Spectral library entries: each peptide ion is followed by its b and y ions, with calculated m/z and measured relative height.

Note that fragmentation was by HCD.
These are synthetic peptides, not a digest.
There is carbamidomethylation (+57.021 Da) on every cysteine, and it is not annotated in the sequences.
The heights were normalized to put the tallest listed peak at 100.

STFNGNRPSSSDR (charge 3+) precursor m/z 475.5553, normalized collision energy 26
175.119:3 y1
189.087:13 b2
402.702:1 y7++
459.723:3 y8++
464.210:2 y4
488.234:29 y9++
545.255:61 y10++
551.242:2 y5
618.789:100 y11++
648.295:3 y6
669.313:4 y12++

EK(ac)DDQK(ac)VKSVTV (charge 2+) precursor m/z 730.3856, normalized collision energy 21
219.134:100 y2
300.155:15 b2
318.202:7 y3
405.234:10 y4
415.182:4 b3
528.272:5 b8++
530.209:3 b4
533.329:46 y5
571.788:29 b9++
621.322:67 b10++
632.398:14 y6
658.268:6 b5
665.864:2 y11++
671.846:90 b11++
802.503:13 y7
828.373:10 b6
927.442:26 b7
930.562:5 y8
1045.589:7 y9
1055.537:12 b8
1142.569:8 b9
1160.616:22 y10
1241.637:39 b10

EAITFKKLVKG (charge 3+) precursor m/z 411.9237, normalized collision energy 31
201.087:3 b2
204.134:24 y2
208.647:1 y4++
272.694:3 y5++
303.203:9 y3
336.742:8 y6++
410.276:31 y7++
416.287:8 y4
460.800:100 y8++
517.342:21 y9++
544.382:14 y5
552.861:5 y10++
672.477:16 y6
819.545:5 y7
920.593:3 y8

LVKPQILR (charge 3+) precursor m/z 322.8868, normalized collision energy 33
175.119:39 y1
288.203:29 y2
313.703:20 y5++
377.750:8 y6++
401.287:18 y3
529.346:16 y4
626.398:100 y5

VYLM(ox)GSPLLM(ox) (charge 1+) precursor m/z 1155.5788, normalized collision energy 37
166.053:44 y1
263.139:46 b2
279.137:100 y2
376.223:21 b3
392.221:11 y3
489.274:76 y4
523.258:4 b4
576.306:3 y5
580.280:1 b5
667.312:1 b6

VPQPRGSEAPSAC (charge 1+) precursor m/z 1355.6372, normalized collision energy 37
179.048:33 y1
197.128:23 b2
250.086:25 y2
325.187:24 b3
434.170:72 y4
505.208:33 y5
578.341:46 b5
851.437:100 b8
922.474:19 b9
1031.458:49 y10
1177.596:19 b12

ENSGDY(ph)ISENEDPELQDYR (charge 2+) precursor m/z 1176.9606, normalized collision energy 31
175.119:9 y1
244.093:2 b2
338.182:33 y2
453.209:14 y3
581.268:19 y4
694.352:19 y5
746.203:7 b6
823.394:2 y6
859.287:2 b7
920.447:100 y7
1035.474:21 y8
1164.517:9 y9
1278.560:18 y10
1407.602:7 y11
1494.634:28 y12
1607.718:8 y13

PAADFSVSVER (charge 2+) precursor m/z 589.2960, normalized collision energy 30
169.097:76 b2
175.119:26 y1
240.134:32 b3
304.162:6 y2
355.161:45 b4
403.230:4 y3
490.262:23 y4
502.230:12 b5
676.362:53 y6
823.431:57 y7
938.458:51 y8
1009.495:100 y9
1080.532:62 y10

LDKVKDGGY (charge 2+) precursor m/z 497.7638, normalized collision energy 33
182.081:39 y1
229.118:22 b2
239.103:14 y2
296.124:3 y3
357.213:5 b3
383.708:63 y7++
407.227:2 b8++
411.151:6 y4
441.222:66 y8++
456.282:17 b4
539.246:81 y5
584.377:2 b5
638.314:100 y6
699.404:3 b6
756.425:3 b7
766.409:61 y7
813.446:9 b8
881.436:57 y8

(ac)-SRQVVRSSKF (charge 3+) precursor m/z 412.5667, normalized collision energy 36
166.086:100 y1
207.608:1 b3++
257.143:2 b4++
286.151:36 b2
294.181:3 y2
306.677:2 b5++
362.211:1 y6++
381.213:2 y3
384.727:33 b6++
428.243:13 b7++
468.245:5 y4
471.759:48 b8++
535.807:93 b9++
612.346:17 b5
624.346:2 y5
723.415:5 y6
768.448:4 b6
942.512:2 b8

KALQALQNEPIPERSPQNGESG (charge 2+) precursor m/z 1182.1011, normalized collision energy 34
200.139:8 b2
313.223:16 b3
441.282:7 b4
512.319:23 b5
625.403:29 b6
688.290:21 y7
753.462:16 b7
775.322:4 y8
867.505:9 b8
931.423:19 y9
951.016:5 b17++
996.547:22 b9
1008.037:5 b18++
1036.548:4 b19++
1060.465:4 y10
1093.600:7 b10
1101.069:8 b20++
1157.518:100 y11
1206.684:12 b11
1270.602:4 y12
1367.655:66 y13
1496.698:6 y14
1610.740:5 y15

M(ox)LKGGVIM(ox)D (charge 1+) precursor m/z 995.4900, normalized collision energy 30
261.127:51 b2
281.080:36 y2
389.222:35 b3
394.164:22 y3
446.243:30 b4
503.265:20 b5
602.333:100 b6
607.276:21 y6
715.417:65 b7
735.371:57 y7
848.455:9 y8
862.453:11 b8

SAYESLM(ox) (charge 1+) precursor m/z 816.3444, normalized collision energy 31
159.076:5 b2
166.053:100 y1
279.137:53 y2
322.140:25 b3
366.169:20 y3
451.182:11 b4
495.212:5 y4
538.214:13 b5
658.275:6 y5